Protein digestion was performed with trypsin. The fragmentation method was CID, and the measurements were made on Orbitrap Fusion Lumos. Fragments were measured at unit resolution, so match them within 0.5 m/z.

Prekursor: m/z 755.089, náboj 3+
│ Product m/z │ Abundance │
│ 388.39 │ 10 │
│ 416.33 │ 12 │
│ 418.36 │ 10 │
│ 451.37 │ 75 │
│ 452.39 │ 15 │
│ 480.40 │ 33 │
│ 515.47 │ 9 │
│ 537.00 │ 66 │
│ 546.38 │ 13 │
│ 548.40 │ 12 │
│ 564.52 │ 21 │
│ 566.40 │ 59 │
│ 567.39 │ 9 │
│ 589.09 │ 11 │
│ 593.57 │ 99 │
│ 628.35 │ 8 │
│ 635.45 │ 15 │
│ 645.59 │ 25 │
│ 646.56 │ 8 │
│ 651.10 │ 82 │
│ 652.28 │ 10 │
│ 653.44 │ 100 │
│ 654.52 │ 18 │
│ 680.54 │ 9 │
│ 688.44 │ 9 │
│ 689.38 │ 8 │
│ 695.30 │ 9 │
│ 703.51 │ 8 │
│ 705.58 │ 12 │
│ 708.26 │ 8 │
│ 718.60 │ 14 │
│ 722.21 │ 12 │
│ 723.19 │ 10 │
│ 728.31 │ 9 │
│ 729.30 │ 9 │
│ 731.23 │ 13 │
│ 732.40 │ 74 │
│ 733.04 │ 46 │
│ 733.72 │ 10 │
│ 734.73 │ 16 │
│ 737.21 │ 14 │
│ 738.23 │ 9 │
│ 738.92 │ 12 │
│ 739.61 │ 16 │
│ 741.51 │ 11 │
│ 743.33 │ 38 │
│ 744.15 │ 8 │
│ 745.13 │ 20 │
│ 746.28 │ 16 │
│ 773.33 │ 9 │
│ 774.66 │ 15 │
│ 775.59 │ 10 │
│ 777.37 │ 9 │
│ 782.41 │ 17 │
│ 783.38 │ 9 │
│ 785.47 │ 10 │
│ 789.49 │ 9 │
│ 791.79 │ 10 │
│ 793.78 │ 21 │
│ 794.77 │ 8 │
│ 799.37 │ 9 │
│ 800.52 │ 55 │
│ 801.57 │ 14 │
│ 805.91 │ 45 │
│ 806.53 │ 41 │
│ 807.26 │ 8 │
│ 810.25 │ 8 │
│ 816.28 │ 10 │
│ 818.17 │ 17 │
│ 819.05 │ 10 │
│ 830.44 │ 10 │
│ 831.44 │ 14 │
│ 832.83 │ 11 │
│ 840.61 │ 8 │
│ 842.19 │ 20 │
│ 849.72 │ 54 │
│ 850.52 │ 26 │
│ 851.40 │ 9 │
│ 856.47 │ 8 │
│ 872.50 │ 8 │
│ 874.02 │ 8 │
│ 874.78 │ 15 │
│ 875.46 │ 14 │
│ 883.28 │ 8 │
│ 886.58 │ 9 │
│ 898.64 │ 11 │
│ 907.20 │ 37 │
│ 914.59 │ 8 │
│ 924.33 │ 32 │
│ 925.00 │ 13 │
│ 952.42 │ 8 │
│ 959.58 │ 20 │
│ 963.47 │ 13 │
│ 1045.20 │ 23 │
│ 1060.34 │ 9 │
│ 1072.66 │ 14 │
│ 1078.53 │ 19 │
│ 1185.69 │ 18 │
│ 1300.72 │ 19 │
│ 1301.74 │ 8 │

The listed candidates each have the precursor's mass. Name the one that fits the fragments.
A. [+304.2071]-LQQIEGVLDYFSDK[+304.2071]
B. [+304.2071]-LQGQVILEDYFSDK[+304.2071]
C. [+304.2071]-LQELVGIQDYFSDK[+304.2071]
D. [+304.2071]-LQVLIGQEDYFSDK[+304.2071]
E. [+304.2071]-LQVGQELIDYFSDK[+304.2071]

E, sequence [+304.2071]-LQVGQELIDYFSDK[+304.2071].

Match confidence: near certain
Peak annotations: {"418.36": "b1", "451.37": "y1", "452.39": "y1 isotope", "537.00": "b7 2+", "546.38": "b2", "548.40": "y2-H2O", "566.40": "y2", "567.39": "y2 isotope", "593.57": "b8 2+", "635.45": "y3-H2O", "651.10": "b9 2+", "653.44": "y3", "654.52": "y3 isotope", "732.40": "b10 2+", "800.52": "y4", "801.57": "y4 isotope", "805.91": "b11 2+", "810.25": "y11 2+", "840.61": "b12-H2O 2+", "849.72": "b12 2+", "907.20": "b13 2+", "914.59": "y13-H2O 2+", "959.58": "b6", "963.47": "y5", "1072.66": "b7", "1078.53": "y6", "1185.69": "b8", "1300.72": "b9", "1301.74": "b9 isotope"}